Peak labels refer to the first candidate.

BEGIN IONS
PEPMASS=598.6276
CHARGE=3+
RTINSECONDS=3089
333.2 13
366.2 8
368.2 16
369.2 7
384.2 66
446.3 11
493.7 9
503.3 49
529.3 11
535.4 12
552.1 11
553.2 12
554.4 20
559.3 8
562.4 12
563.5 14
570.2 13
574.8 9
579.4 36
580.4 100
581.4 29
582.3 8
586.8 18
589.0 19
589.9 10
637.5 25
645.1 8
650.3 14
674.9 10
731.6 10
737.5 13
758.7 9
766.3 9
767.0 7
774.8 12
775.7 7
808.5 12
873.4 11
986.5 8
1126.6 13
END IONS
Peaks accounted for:
y3 +SAR: 333.2
y4 +L: 446.3
y5 +G: 503.3
y6 +F: 650.3
y7 +S: 737.5
y8 +A: 808.5
y11++ +NIL: 574.8
b6: 559.3
b9 +SNI: 873.4
b10 +L: 986.5
b10++: 493.7
b11++ +A: 529.3
b14++ +SFG: 674.9
b15++ +L: 731.6
b16++ +S: 774.8
b13-H2O++: 637.5
Peptide matches:
1) GDADQ[+0.9840]ASNILASFGLSAR, probability 80%
2) GDADQASN[+0.9840]ILASFGLSAR, probability 10%
From protein: Matrin-3 (MATR3, P43243) | Precursor neutral mass: 1792.861 Da

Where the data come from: Organism(s): Homo sapiens. Proteins were cut into peptides with trypsin. The fragment scans are low resolution (about ±0.5 m/z).